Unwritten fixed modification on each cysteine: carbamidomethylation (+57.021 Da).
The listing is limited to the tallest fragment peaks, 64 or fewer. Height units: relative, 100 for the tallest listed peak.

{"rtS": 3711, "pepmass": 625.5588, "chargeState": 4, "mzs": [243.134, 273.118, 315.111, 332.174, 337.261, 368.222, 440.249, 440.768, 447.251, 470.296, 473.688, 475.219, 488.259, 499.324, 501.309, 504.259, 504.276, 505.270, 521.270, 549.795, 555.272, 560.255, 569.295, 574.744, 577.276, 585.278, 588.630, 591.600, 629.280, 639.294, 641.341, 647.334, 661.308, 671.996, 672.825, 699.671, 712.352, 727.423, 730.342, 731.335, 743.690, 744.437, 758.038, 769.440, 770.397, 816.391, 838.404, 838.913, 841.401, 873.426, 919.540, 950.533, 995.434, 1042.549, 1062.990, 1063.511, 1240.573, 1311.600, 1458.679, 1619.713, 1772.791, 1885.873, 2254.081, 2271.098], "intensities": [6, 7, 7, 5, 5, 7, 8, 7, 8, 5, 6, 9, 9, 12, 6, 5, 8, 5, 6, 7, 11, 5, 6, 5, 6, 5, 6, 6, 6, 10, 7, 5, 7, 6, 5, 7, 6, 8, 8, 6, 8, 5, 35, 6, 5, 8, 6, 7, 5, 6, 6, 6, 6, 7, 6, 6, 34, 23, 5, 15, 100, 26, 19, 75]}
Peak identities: 447.251 -> y4, 504.276 -> y5 +G, 641.341 -> y6 +H, 555.272 -> y10 2+, 1240.573 -> y11 +M, 1311.600 -> y12 +A, 1458.679 -> y13 +F, 1772.791 -> y16 +PGC, 591.600 -> y16 3+, 1885.873 -> y17 +L, 671.996 -> y18 3+ +K, 2271.098 -> y21 +GSL, 727.423 -> b7, 521.270 -> b10 2+ +PGC, 2254.081 -> b21, 315.111 -> internal PGC
Sequence: DIGSLKLPGCFAMTETHHGSNVK
Certainty: confident
Modifications: only the fixed ones | Elemental formula: C107H171N31O34S2 | Calculated mass: 2498.2046 Da | Error: +0.6 ppm | Intensity explained: 50% | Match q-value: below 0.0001 | Order not shown by the fragments: D1-I2, G3-L5, P8-C10, T14-H17, S20-N21, V22-K23

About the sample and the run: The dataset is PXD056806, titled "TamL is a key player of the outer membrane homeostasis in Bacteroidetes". Taxonomy: Flavobacterium johnsoniae. The peptides come from proteins digested with trypsin. MS instrument: timsTOF Pro.